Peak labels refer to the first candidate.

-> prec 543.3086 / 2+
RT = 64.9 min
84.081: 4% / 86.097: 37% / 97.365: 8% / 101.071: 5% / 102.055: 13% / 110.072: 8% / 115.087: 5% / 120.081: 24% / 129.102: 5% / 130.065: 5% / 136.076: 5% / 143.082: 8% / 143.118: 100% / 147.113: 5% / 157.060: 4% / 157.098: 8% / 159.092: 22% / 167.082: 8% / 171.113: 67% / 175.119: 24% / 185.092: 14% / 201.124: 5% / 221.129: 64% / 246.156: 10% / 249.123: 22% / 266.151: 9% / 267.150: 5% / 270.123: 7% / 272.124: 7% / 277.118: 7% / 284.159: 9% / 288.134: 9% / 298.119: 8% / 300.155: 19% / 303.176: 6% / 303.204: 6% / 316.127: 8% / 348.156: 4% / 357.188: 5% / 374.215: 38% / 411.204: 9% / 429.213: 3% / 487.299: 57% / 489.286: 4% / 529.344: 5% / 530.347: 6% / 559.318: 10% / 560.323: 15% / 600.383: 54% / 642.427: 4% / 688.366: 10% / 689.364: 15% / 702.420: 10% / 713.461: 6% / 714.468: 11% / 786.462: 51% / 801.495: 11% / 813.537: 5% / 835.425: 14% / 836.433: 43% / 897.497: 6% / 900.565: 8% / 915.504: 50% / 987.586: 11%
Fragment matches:
y1	175.119
y2	303.176
y3	374.215
y4	487.299
y5	600.383
y6	786.462
y7	915.504
b2	171.113
b3	300.155
y3-17	357.188
y7-18	897.497
a2	143.118
internal EW-28	288.134
internal EW-18	298.119
internal EW	316.127
internal EWL-18	411.204
internal EWL	429.213
Imm-L/I	86.097
Imm-Q	101.071
Imm-E	102.055
Imm-W	159.092
Likeliest peptide: AVEWLLAQR
Confidence in the match: 99%
Modifications: none
Calculated mass: 1084.6029 Da
Explained intensity: 57%
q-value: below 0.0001
Source protein: 3-dehydroquinate synthase (aroB, A1B1J4)
Location: 87-95
Taxon: Paracoccus denitrificans
Neutral mass: 1084.603 Da
Order not shown by the fragments: A1-V2

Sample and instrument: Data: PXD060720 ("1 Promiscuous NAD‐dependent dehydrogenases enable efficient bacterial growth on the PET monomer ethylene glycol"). The sample under study is from Paracoccus denitrificans SD1. Sample conditions: material: cells. enzyme=trypsin. Instrument: Orbitrap Exploris 480, HCD.